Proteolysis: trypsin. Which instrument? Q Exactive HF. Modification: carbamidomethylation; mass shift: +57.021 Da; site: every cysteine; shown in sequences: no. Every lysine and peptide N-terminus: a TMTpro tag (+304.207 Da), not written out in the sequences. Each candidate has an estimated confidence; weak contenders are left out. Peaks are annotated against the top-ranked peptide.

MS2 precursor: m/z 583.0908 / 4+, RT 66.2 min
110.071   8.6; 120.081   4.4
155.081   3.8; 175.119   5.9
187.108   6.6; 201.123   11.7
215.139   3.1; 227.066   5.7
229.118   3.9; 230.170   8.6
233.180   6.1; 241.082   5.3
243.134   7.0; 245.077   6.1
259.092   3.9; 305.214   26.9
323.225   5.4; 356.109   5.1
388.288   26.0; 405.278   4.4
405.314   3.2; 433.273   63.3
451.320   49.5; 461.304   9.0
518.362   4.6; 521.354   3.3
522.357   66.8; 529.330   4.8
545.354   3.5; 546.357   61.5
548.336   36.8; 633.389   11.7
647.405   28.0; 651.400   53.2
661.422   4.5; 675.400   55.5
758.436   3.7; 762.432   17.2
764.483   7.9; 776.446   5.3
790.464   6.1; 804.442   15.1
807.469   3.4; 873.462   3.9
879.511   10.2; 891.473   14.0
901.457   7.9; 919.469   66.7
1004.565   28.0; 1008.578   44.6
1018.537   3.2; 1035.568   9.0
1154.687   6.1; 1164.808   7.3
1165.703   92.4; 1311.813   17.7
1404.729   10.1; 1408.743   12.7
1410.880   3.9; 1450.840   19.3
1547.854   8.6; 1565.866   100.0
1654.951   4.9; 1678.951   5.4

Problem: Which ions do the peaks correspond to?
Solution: 451.32 y1, 522.36 y2, 651.40 y3, 764.48 y4, 879.51 y5, 1311.81 y6, 1410.88 y7, 1654.95 y9, 433.27 b1, 546.36 b2, 675.40 b3, 804.44 b4, 919.47 b5, 1018.54 b6, 1450.84 b7, 1565.87 b8, 1678.95 b9, 633.39 y3-H2O, 529.33 b2-NH3, 901.46 b5-H2O, 1547.85 b8-H2O, 405.28 a1, 518.36 a2, 647.41 a3, 776.45 a4, 891.47 a5, 201.12 internal DL-CO, 215.14 internal LE-CO, 227.07 internal ED-H2O, 229.12 internal DL, 241.08 internal EE-H2O, 243.13 internal LE, 245.08 internal ED, 259.09 internal EE, 548.34 internal KD, 661.42 internal KDL, 762.43 internal DVKD, 790.46 internal KDLE, 305.21 tag ion

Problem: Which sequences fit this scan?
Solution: QLEEDVKDLEAK (almost certain)

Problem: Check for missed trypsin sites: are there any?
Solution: Missed sites: 1, after K7.

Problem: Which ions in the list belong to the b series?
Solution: b1, b2, b3, b4, b5, b6, b7, b8 and b9.

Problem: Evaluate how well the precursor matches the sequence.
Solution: The calculated m/z is 583.0912, so the error is -0.7 ppm.

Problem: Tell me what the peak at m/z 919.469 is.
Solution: The identity of the m/z 919.469 peak is b5: the first 5 residues (QLEED), charge 1+.